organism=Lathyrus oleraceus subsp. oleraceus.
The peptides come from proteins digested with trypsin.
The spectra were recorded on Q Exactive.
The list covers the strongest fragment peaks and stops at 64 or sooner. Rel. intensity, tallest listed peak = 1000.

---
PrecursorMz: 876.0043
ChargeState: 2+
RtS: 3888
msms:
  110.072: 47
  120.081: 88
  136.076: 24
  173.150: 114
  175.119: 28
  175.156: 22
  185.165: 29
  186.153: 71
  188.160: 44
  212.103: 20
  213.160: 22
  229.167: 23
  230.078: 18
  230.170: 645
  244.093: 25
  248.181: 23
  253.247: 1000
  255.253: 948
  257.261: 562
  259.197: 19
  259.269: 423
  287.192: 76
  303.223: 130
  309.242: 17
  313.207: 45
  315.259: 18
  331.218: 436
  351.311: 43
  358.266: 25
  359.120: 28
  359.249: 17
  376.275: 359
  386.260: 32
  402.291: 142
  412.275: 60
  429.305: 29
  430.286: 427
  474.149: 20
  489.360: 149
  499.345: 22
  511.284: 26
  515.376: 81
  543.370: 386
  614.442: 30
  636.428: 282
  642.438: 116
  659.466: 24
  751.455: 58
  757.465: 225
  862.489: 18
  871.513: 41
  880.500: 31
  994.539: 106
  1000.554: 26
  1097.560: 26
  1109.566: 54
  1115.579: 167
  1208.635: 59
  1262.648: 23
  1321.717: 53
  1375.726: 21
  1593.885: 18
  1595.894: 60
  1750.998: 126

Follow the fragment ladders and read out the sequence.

The 2+ precursor at m/z 876.0043 corresponds to a neutral mass of 1749.994 Da.

y ladder as read from the C-terminus, with water plus a proton (19.018) as the base:
y1 376.275: +357.257 = K(+229.16)
y2 489.360: +113.085 = L/I
y3 636.428: +147.068 = F
y4 751.455: +115.027 = D
y5 880.500: +129.045 = E
y6 994.539: +114.039 = N
y7 1109.566: +115.027 = D
y8 1208.635: +99.069 = V
y9 1321.717: +113.082 = L/I
Gap from the last y ion to MH+: 429.28 = a gap that may be L/I + S, or T + V, after taking off the terminal +229.16 (this step gives no order)

Start at 1.007 (a proton) and follow the b series from the N-terminus:
b1 331.218: +330.211 = T with the terminal +229.16
b2 430.286: +99.068 = V
b3 543.370: +113.084 = L/I
b4 642.438: +99.068 = V
b5 757.465: +115.027 = D
b6 871.513: +114.048 = N
b7 1000.554: +129.041 = E
b8 1115.579: +115.025 = D
b9 1262.648: +147.069 = F
b10 1375.726: +113.078 = L/I
From: last b ion; to: whole peptide (MH+ - H2O); difference: 357.26 = K(+229.16)

Peptide: [TMT6plex]-TVLVDNEDFLK[TMT6plex] | calculated mass: 1749.992 Da. Caveat: nothing in these steps tells L from I.

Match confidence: 0.99
What each peak is:
230.170,cleaved tag
331.218,b1
430.286,b2
543.370,b3
376.275,y1
636.428,y3
757.465,b5
1115.579,b8
489.360,y2
402.291,a2
303.223,a1
1750.998,prec
642.438,b4
994.539,y6
120.081,imm. F
515.376,a3
412.275,b2-H2O
1208.635,y8
751.455,y4
1109.566,y7
1321.717,y9
871.513,b6
880.500,y5
614.442,a4
185.165,internal VL-CO
359.120,internal DNE
1000.554,b7
1097.560,b8-H2O
244.093,internal NE
358.266,y1-H2O
1262.648,b9
213.160,internal VL
1375.726,b10
474.149,internal DNED
230.078,internal DN
862.489,y5-H2O
359.249,y1-NH3